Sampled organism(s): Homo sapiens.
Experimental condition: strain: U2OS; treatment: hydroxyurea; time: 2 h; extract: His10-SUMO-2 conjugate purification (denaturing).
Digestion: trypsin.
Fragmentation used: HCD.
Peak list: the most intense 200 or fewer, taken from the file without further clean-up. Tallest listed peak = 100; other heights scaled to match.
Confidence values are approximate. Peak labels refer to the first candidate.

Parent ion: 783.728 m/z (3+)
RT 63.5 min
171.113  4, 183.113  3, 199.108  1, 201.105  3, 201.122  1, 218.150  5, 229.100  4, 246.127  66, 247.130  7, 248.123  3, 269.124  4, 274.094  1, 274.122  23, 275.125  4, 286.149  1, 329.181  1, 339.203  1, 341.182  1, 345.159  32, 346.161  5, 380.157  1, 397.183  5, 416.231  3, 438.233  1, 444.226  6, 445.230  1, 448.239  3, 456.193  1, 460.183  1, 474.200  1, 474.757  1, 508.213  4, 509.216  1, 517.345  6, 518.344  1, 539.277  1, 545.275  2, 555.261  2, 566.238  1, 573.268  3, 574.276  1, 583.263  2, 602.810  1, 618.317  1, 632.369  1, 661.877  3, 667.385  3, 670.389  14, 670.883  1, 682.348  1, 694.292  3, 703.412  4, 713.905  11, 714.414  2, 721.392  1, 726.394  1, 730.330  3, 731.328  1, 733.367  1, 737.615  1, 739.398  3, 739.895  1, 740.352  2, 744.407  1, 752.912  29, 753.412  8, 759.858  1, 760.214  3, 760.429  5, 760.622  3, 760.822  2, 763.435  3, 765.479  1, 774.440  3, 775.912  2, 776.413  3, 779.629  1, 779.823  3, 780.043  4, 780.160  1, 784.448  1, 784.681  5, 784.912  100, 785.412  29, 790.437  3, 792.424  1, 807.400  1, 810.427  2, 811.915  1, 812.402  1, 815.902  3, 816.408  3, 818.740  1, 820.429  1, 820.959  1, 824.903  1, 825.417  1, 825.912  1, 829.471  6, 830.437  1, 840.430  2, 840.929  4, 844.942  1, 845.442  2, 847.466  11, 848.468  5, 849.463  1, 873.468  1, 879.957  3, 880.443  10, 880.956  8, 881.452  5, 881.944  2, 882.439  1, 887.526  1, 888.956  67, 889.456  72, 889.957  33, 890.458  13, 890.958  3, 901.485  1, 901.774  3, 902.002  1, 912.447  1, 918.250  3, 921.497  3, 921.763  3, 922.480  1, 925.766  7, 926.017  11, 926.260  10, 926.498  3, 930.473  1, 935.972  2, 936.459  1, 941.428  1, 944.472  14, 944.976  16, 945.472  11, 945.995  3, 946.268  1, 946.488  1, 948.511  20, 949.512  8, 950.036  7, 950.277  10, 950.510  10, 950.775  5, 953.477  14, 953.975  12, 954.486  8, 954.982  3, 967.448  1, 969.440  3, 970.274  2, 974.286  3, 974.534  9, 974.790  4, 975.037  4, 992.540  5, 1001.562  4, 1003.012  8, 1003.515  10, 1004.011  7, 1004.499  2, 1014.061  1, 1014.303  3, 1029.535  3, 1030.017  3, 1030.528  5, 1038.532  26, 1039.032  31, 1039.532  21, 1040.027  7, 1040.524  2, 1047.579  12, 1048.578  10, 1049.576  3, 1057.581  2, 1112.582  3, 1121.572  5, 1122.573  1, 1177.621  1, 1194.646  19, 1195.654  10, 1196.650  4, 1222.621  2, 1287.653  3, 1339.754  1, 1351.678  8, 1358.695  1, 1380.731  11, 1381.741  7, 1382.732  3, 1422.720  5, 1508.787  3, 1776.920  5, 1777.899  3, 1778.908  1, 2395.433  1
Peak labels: 517.35 (y4), 632.37 (y5 +D), 703.41 (y6 +A), 790.44 (y7 +S), 847.47 (y8 +G), 948.51 (y9 +T), 474.76 (y9^2+), 1047.58 (y10 +V), 1194.65 (y11 +F), 1380.73 (y12 +W), 1508.79 (y13 +Q), 811.92 (y14^2+ +N), 840.43 (y15^2+ +G), 1776.92 (y16 +P), 888.96 (y16^2+), 953.48 (y17^2+ +E), 1003.01 (y18^2+ +V), 1038.53 (y19^2+ +A), 274.12 (b2 +C[+57.0215]I), 345.16 (b3 +A), 444.23 (b4 +V), 573.27 (b5 +E), 969.44 (b9), 830.44 (y8-NH3), 1177.62 (y11-NH3), 682.35 (y12-NH3^2+), 879.96 (y16-H2O^2+), 880.44 (y16-NH3^2+), 944.47 (y17-H2O^2+), 1029.54 (y19-H2O^2+), 1030.02 (y19-NH3^2+), 555.26 (b5-H2O), 246.13 (a2), 416.23 (a4), 545.28 (a5), 171.11 (int. AV), 183.11 (int. VT-H2O), 201.12 (int. VT), 269.12 (int. PGN), 397.18 (int. PGNQ), 583.26 (int. PGNQW), 730.33 (int. PGNQWF), 247.13 (a2 M+1), 275.13 (b2 M+1), 346.16 (b3 M+1), 445.23 (b4 M+1), 518.34 (y4 M+1), 574.28 (b5 M+1), 731.33 (int. PGNQWF M+1), 840.93 (y15^2+ M+1), 848.47 (y8 M+1), 889.46 (y16^2+ M+1), 889.96 (y16^2+ M+2), 890.46 (y16^2+ M+3), 944.98 (y17-H2O^2+ M+1), 945.47 (y17-H2O^2+ M+2), 949.51 (y9 M+1), 950.51 (y9 M+2), 953.98 (y17^2+ M+1), 1003.52 (y18^2+ M+1), 1004.01 (y18^2+ M+2), 1039.03 (y19^2+ M+1), 1039.53 (y19^2+ M+2), 1040.03 (y19^2+ M+3), 1048.58 (y10 M+1), 1049.58 (y10 M+2), 1195.65 (y11 M+1), 1196.65 (y11 M+2), 1381.74 (y12 M+1)
Best match: C[+57.0215]IAVEPGNQWFVTGSADRTIK - 0.99
Modified residues: carbamidomethylation on C1; Formula: C103H161N29O32S; Calculated mass: 2348.1583 Da; From protein: Pleiotropic regulator 1 (PLRG1, O43660); Protein's organism: Homo sapiens